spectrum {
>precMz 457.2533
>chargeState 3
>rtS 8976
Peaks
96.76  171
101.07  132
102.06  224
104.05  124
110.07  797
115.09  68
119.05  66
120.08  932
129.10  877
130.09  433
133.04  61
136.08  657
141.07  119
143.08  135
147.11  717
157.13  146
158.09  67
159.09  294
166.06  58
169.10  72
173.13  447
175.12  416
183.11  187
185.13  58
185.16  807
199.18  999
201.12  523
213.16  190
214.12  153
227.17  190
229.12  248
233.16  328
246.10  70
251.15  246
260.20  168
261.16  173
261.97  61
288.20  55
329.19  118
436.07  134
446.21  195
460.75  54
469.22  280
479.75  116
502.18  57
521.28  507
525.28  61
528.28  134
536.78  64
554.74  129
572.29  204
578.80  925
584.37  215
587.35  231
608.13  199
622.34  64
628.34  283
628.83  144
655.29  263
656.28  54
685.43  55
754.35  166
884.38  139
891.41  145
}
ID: LIANDGHEFIIK
Confidence: 99%
PTMs: none | Calculated mass: 1368.7402 Da | Precursor mass error: -1.5 ppm | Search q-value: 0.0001 | Source protein: Elongin-C (TRIADDRAFT_37956, B3S185) | Position in protein: 27-38
Annotation:
ion	m/z
E immonium	102.06
H immonium	110.07
F immonium	120.08
y1-H2O	129.10
y1-NH3	130.09
y1	147.11
a2	199.18
b2	227.17
y2	260.20
y8++	479.75
y9++	536.78
y10++	572.29
y11++	628.83

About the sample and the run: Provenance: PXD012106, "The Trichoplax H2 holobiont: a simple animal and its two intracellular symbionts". The sample originates from Trichoplax sp. H2. The sample: material: whole animals. Protease: trypsin. Tandem mass spectra were obtained on Q Exactive by means of HCD fragmentation.